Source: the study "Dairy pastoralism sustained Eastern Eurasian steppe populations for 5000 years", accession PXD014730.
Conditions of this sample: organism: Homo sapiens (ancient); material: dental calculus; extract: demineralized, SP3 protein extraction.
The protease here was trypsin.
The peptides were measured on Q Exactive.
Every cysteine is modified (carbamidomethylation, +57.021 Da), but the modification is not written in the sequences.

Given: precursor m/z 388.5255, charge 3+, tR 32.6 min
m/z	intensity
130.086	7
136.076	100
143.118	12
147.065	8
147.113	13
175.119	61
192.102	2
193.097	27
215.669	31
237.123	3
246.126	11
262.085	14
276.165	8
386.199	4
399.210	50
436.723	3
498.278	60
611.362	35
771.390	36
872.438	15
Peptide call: AGYTCIVSHR
Conf.: 0.99
Mods: only the fixed ones
Formula: C49H78N16O15S
Error: -0.6 ppm
Share of listed intensity explained: 76%
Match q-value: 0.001
Neutral mass: 1162.555 Da
Peak labels: 136.08 immonium Y | 175.12 y1 | 262.09 TC internal | 386.20 y6²⁺ | 399.21 y3 | 436.72 y7²⁺ | 498.28 y4 | 611.36 y5 | 771.39 y6 | 872.44 y7